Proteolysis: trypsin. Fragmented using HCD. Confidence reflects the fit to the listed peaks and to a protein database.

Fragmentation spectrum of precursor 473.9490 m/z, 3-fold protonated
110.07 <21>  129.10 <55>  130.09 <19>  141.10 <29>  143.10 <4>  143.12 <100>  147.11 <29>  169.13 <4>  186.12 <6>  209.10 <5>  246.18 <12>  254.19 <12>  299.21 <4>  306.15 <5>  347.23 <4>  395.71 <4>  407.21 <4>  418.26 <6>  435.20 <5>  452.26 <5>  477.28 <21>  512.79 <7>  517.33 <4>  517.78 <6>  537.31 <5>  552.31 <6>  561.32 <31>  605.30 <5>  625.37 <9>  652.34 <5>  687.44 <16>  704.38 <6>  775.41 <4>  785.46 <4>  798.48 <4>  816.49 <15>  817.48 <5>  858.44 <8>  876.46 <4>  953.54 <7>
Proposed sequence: (cam)-LKPAHEGLVATVK
Probability: 0.85
Next best: none in contention
PTMs: carbamidomethylation on the N-terminus | Formula: C64H110N18O18 | Monoisotopic mass: 1418.8245 Da | Backbone bonds with an ion: 12 of 12 | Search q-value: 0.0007 | Observed mass: 1418.825 Da
Peak identities: 143.12 (a1), 129.10 (y1-H2O), 561.32 (y11²⁺), 147.11 (y1), 141.10 (b2-H2O²⁺), 110.07 (H immonium), 477.28 (y9²⁺), 130.09 (y1-NH3), 687.44 (y7), 816.49 (y8), 246.18 (y2), 625.37 (y12²⁺), 512.79 (y10²⁺), 953.54 (y9), 418.26 (y4), 552.31 (y11-H2O²⁺), 452.26 (b8²⁺), 605.30 (internal-PAHEGL), 306.15 (internal-PAH), 209.10 (internal-AH), 435.20 (internal-PAHE), 537.31 (b10²⁺), 299.21 (b2), 517.33 (y5), 798.48 (y8-H2O), 347.23 (y3), 395.71 (b7²⁺)